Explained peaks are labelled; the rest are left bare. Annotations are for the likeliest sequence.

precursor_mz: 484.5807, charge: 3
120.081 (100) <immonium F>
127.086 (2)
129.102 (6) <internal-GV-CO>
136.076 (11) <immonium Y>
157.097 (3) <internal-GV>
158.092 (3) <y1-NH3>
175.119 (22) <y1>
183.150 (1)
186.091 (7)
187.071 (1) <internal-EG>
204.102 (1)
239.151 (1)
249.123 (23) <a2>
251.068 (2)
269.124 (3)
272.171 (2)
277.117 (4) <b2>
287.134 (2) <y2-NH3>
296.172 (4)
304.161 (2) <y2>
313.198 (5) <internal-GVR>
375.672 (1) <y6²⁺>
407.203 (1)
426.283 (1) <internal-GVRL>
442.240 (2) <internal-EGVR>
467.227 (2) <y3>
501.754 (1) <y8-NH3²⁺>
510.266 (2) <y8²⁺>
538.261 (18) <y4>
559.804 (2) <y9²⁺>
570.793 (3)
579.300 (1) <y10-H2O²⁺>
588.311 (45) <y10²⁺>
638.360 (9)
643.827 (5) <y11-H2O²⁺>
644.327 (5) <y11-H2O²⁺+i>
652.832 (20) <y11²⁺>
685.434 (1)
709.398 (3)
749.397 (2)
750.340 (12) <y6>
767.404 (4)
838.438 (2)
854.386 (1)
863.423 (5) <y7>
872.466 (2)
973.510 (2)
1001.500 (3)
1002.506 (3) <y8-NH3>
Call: FEGVRLPDAYER (very strong, 99%)
Modifications: none
Calculated mass: 1450.7205 Da
Matched intensity: 85%
Cleavages seen: 10 of 11
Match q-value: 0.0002
From protein: Glucose-6-phosphate 1-dehydrogenase (PTSG_02253, F2U1N2)
Protein positions: 341-352
Species: Salpingoeca rosetta
Order not fixed by the main ion series: P7-D8

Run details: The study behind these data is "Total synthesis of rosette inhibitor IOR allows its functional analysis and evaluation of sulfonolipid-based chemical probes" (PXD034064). Digestion enzyme: trypsin.